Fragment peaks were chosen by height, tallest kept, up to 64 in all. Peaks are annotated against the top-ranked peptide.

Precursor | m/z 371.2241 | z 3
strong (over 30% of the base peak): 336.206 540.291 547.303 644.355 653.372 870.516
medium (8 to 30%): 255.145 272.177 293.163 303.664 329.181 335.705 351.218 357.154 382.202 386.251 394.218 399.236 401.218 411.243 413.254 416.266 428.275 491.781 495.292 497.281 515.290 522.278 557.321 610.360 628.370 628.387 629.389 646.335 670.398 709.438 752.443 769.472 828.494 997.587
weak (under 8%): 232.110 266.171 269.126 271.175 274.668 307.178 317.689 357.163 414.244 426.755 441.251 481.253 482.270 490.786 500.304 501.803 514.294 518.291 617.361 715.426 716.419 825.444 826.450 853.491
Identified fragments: y2 +PR = 272.177; y3 +R = 428.275; y4 +E = 557.321; y5 +L = 670.398; y5 2+ = 335.705; y6 +V = 769.472; y7 +T = 870.516; y2-NH3 = 255.145; y3-NH3 = 411.243; y4-NH3 = 540.291; y5-NH3 = 653.372; y6-NH3 = 752.443; y7-NH3 = 853.491; y7-H2O 2+ = 426.755; y8-H2O 2+ = 490.786; internal-QTV = 329.181; internal-LER = 399.236
Peptide call: LQTVLERPR
Est. probability: 99%
Mods: none; Formula: C48H86N16O14; Monoisotopic mass: 1110.6509 Da; Precursor error: -0.4 ppm; Explained intensity: 44%; Bond coverage: 6 of 8; Protein: Homoserine dehydrogenase (CCNA_01447, A0A0H3C7Y3)

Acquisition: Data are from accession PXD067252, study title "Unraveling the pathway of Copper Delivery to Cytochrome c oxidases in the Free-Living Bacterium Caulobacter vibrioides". The sample analysed here came from Caulobacter vibrioides NA1000. Conditions of this sample: strain: NA1000; material: whole cells. Cleaved with trypsin. The spectra were recorded on timsTOF Pro.